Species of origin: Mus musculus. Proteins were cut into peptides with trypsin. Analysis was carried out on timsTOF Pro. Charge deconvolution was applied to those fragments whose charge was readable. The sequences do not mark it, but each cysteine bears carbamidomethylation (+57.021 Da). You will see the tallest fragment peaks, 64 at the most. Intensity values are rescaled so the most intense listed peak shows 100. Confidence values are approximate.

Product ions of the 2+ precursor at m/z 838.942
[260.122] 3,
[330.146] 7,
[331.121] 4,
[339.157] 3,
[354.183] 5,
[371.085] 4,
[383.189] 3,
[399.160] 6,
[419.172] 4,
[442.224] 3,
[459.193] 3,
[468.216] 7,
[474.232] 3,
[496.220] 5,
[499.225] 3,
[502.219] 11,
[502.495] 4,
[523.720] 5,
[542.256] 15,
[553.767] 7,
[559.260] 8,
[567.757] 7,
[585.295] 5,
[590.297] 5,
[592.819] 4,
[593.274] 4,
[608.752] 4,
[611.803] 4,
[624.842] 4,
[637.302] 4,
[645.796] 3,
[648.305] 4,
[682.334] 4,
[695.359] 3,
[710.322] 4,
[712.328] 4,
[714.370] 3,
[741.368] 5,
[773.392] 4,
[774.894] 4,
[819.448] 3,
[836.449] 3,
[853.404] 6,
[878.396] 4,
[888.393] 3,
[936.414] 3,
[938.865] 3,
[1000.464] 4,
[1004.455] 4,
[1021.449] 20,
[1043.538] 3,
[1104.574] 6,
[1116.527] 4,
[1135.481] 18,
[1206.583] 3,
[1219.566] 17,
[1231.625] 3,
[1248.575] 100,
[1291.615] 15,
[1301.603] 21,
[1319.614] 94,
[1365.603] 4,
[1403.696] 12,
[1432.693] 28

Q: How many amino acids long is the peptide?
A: Length: 15 residues.

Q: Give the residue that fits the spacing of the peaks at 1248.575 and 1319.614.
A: gap=71.039; residue=alanine (A); residue mass=71.037

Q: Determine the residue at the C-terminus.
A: Leucine or isoleucine [L/I].

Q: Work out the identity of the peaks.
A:
ion	m/z
b11	1248.58
b12	1319.61
b13	1432.69
b12-H2O	1301.60
b9	1021.45
a12	1291.62
b9-H2O++	502.22
b10-NH3++	559.26
b14++	773.39
b10-H2O	1116.53
a6	682.33
b6	710.32
b4	442.22
b8-NH3++	459.19

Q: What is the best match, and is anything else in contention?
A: IAEQMHSHSINALLI
Probability: 95%
Next best: none found

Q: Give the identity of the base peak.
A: It is b11 at m/z 1248.575: the first 11 residues (IAEQMHSHSIN), charge 1+.

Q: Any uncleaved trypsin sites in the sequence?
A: No, none.